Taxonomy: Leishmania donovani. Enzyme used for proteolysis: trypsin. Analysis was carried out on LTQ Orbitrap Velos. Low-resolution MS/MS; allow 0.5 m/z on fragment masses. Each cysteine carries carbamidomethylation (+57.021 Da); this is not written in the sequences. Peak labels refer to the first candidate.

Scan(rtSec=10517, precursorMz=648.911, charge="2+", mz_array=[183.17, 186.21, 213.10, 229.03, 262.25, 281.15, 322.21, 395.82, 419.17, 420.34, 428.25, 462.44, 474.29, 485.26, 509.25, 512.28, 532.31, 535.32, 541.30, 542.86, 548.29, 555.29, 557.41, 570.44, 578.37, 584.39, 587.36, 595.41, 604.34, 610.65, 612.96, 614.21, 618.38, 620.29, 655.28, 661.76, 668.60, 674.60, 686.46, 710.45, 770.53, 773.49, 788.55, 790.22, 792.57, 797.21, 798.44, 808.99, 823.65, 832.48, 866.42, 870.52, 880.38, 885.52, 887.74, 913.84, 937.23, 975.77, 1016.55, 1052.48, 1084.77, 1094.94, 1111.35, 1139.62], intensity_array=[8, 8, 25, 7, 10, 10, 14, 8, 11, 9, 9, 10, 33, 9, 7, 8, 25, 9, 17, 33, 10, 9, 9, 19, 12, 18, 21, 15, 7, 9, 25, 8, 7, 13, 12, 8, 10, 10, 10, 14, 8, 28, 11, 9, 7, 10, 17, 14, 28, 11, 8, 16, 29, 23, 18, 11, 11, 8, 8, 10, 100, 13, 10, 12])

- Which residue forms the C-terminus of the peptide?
  R, that is, arginine.

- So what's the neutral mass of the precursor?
  Computed: 1295.807 Da. Method: (m/z − 1.00728) × 2.

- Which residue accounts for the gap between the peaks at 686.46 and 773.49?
  The distance between the peaks is 87.03, which fits the residue mass of serine (S), 87.03.

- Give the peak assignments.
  {"y3": 474.29, "y4": 587.36, "y5": 686.46, "y6": 773.49, "y9": 1084.77, "y9^2": 542.86, "b2": 213.10, "b7": 710.45, "b8": 823.65}

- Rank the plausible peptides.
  {"VLPTLSVLWLR": "99%"}

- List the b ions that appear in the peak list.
  b2, b7 and b8.

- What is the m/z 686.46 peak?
  The identity of the m/z 686.46 peak is y5: the last 5 residues (VLWLR), charge 1+.